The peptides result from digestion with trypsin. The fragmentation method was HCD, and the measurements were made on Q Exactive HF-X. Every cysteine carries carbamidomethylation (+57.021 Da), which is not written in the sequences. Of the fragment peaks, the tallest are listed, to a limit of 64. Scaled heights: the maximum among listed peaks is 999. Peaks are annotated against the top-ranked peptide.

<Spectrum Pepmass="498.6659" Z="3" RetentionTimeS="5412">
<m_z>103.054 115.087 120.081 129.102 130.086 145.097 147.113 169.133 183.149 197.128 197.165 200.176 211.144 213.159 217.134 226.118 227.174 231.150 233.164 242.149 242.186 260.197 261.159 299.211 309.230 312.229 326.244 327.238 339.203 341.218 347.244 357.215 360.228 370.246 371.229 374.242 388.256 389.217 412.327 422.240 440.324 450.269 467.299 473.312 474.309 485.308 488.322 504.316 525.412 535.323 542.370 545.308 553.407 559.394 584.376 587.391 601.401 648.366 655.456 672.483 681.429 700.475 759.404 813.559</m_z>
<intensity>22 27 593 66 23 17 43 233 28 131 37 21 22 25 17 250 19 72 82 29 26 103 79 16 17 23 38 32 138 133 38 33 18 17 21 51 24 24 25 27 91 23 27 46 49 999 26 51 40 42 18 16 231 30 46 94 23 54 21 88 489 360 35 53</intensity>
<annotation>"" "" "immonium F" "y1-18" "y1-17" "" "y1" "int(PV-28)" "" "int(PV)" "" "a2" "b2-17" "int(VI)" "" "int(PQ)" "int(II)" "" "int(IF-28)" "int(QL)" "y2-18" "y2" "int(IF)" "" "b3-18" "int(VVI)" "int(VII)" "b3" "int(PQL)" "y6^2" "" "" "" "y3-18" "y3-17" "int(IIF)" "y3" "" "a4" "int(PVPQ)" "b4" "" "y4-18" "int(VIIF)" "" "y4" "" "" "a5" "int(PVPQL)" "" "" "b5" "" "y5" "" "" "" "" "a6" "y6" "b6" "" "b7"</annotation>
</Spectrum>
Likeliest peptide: KVVIIFIPVPQLK (near certain, 99%)
Mods: none | Elemental formula: C75H128N16O15 | Cleavages seen: 10 of 12 | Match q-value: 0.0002 | Measured neutral mass: 1492.976 Da